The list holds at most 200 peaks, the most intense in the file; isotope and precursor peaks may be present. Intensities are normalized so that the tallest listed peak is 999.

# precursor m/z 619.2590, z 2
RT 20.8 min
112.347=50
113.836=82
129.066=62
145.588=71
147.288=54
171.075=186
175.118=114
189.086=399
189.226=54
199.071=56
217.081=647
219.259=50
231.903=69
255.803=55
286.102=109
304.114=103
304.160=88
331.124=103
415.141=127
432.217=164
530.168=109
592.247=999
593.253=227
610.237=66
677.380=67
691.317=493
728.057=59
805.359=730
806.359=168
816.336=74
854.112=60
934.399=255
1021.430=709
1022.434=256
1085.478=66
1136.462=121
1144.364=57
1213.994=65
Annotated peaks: {"592.247": "y4", "805.359": "y6", "1021.430": "y8", "217.081": "b2", "691.317": "y5", "189.086": "a2", "1022.434": "y8 iso1", "934.399": "y7", "593.253": "y4 iso1", "806.359": "y6 iso1", "432.217": "y3", "415.141": "b4-H2O", "1136.462": "y9", "175.118": "y1", "286.102": "b3-H2O", "530.168": "b5-NH3", "304.114": "b3", "331.124": "int(SEN)", "304.160": "y2", "199.071": "b2-H2O"}
Call: TDSENVC[+57.0215]QER
Assignment confidence: 99%
Molecular formula: C46H76N16O22S
Monoisotopic mass: 1236.5041 Da
Matched intensity: 83%
Neutral mass: 1236.503 Da
Residues the ladder does not order: none

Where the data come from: The sample derives from Homo sapiens. Fragment ions were generated by HCD.